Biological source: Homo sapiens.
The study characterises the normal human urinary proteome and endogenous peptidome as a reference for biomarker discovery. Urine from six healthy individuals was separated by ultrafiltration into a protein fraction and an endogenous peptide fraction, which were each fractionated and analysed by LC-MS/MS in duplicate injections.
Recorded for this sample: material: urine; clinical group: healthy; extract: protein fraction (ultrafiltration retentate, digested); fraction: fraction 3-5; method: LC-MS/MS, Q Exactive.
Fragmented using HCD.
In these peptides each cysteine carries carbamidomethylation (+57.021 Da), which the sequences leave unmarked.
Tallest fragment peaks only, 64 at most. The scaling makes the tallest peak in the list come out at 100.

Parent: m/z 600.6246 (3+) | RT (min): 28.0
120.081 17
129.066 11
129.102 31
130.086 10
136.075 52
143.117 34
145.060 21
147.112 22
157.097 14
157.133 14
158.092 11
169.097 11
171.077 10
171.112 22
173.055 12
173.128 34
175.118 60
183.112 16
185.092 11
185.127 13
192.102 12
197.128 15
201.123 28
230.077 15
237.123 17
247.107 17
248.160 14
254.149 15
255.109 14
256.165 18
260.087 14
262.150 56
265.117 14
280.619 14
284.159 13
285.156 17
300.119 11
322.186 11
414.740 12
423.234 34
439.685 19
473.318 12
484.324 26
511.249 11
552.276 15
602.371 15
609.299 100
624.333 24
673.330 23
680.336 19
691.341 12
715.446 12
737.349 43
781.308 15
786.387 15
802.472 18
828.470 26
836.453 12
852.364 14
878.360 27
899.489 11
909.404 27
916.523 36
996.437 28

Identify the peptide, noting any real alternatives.
LGTQGYALSGDGAGETFR
Confidence: 0.99

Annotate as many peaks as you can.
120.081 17 immonium F
129.066 11 ?
129.102 31 ?
130.086 10 ?
136.075 52 immonium Y
143.117 34 a2+
145.060 21 ?
147.112 22 ?
157.097 14 ?
157.133 14 ?
158.092 11 y1-NH3+
169.097 11 ?
171.077 10 ?
171.112 22 b2+
173.055 12 ?
173.128 34 ?
175.118 60 y1+
183.112 16 ?
185.092 11 ?
185.127 13 ?
192.102 12 ?
197.128 15 ?
201.123 28 ?
230.077 15 GDG internal
237.123 17 ?
247.107 17 ?
248.160 14 ?
254.149 15 b3-H2O+
255.109 14 ?
256.165 18 ?
260.087 14 SGD internal
262.150 56 ?
265.117 14 ?
280.619 14 ?
284.159 13 ?
285.156 17 ?
300.119 11 ?
322.186 11 y2+
414.740 12 ?
423.234 34 y3+
439.685 19 ?
473.318 12 ?
484.324 26 ?
511.249 11 ?
552.276 15 y4+
602.371 15 ?
609.299 100 y5+
624.333 24 ?
673.330 23 b7-H2O+
680.336 19 y6+
691.341 12 b7+
715.446 12 ?
737.349 43 ?
781.308 15 ?
786.387 15 ?
802.472 18 ?
828.470 26 ?
836.453 12 ?
852.364 14 ?
878.360 27 ?
899.489 11 ?
909.404 27 y9+
916.523 36 ?
996.437 28 y10+

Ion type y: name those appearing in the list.
y1, y2, y3, y4, y5, y6, y9 and y10.